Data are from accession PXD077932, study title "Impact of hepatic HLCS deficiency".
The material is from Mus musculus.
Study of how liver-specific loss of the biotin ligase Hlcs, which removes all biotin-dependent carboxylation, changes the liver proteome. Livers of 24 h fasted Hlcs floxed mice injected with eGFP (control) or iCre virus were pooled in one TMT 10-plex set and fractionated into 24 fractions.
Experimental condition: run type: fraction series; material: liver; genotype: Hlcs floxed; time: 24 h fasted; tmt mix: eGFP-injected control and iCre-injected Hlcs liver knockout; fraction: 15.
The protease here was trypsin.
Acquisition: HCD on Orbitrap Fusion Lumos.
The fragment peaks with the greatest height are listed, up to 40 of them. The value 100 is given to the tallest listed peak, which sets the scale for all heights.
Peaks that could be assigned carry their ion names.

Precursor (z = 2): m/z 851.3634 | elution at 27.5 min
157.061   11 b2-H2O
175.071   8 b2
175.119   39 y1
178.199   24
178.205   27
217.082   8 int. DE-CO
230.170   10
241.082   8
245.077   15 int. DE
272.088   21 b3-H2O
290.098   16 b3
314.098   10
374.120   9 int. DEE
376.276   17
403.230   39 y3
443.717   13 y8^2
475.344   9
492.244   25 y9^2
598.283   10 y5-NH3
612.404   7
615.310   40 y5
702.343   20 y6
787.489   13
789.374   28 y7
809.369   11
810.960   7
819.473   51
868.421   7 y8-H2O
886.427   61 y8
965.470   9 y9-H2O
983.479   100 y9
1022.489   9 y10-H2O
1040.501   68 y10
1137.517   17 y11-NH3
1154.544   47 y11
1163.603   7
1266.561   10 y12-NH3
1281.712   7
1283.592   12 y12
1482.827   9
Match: SSDEENGPPSSPDLDR
Reliability: very high, 99%
Modifications: none | Chemical formula: C67H104N20O32 | Calculated mass: 1700.7126 Da | Error: -0.2 ppm | Share of listed intensity explained: 75% | Bonds covered: 12 of 15 | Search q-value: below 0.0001 | From protein: Proline-rich AKT1 substrate 1 (Akt1s1, Q9D1F4) | Residues: 203-218 | Neutral mass: 1700.712 Da